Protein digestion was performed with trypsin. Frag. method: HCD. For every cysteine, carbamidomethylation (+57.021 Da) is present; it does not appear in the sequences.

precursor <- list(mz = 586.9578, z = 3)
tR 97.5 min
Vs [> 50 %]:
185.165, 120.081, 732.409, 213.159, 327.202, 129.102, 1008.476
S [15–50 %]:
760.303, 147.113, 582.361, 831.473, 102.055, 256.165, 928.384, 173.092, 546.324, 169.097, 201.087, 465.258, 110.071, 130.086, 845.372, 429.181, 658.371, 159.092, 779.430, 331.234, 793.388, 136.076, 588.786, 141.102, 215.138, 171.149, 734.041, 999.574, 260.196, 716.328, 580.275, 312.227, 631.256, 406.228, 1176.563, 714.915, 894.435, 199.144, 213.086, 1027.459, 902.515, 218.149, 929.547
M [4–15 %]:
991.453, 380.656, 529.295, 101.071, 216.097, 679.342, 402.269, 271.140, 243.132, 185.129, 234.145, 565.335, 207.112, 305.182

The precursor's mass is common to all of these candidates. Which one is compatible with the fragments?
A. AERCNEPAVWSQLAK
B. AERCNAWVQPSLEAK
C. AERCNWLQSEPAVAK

Candidate A.

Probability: 99%
Fragment ions: 147.11 is y1, 218.15 is y2, 331.23 is y3, 546.32 is y5, 732.41 is y6, 831.47 is y7, 902.52 is y8, 201.09 is b2, 631.26 is b5, 760.30 is b6, 380.66 is b6^2+, 429.18 is b7^2+, 928.38 is b8, 1027.46 is b9, 129.10 is y1-H2O, 130.09 is y1-NH3, 529.30 is y5-NH3, 173.09 is a2, 101.07 is immonium Q, 102.06 is immonium E, 159.09 is immonium W